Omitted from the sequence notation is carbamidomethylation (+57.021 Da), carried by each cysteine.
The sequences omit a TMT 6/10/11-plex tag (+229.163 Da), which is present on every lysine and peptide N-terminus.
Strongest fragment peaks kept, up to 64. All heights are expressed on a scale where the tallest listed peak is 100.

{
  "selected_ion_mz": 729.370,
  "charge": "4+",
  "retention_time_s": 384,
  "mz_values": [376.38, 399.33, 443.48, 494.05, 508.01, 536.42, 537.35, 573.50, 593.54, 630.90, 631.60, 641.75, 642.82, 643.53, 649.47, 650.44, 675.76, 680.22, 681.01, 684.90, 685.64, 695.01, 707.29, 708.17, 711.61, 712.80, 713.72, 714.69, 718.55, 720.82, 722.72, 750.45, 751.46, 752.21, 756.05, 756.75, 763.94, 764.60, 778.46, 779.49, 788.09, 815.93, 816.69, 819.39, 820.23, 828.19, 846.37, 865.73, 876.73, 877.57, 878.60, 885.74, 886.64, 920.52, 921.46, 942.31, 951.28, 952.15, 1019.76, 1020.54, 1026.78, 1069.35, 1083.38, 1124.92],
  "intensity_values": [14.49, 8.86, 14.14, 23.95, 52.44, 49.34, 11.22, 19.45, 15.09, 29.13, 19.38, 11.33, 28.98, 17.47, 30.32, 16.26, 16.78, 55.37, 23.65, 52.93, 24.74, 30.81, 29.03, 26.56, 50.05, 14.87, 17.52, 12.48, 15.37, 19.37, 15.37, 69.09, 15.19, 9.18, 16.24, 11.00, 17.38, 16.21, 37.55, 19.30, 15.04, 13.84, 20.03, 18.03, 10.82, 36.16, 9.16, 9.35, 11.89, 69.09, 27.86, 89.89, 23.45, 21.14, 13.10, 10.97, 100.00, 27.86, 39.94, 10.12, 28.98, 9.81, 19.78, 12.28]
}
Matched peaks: 376.38 -> y1 +K | 536.42 -> y2 +C | 649.47 -> y3 +L | 750.45 -> y4 +T | 593.54 -> y8²⁺ | 763.94 -> y11²⁺ +LEV | 828.19 -> y12²⁺ +Q | 885.74 -> y13²⁺ +D | 1019.76 -> y15²⁺ +HM | 680.22 -> y15³⁺ | 1069.35 -> y16²⁺ +V | 778.46 -> b4 | 877.57 -> b5 +V | 573.50 -> b7²⁺ +HM | 630.90 -> b8²⁺ +D | 695.01 -> b9²⁺ +Q | 815.93 -> b11²⁺ +LE | 865.73 -> b12²⁺ +V | 1026.78 -> b15²⁺ +GNE[+21.9819] | 1083.38 -> b16²⁺ +L | 508.01 -> b6²⁺ or y6²⁺ | 951.28 -> y14²⁺ or b14²⁺ | 537.35 -> y2 13C | 779.49 -> b4 13C | 878.60 -> b5 13C
Leading candidate: AYWQVHMDQLEVGNELTLCK and a sodium ion in place of a proton (+21.982 Da), position not fixed by the fragments
Probability correct: 90%
Precursor neutral mass: 2913.451 Da

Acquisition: Origin (species): Mus musculus. Sample conditions: strain: RAW 264.7; material: macrophage cells; extract: streptavidin enrichment of probe-crosslinked proteins. Proteins were proteolysed with trypsin. Peptide fragmentation: CID. Fragment m/z values are accurate only to about 0.5.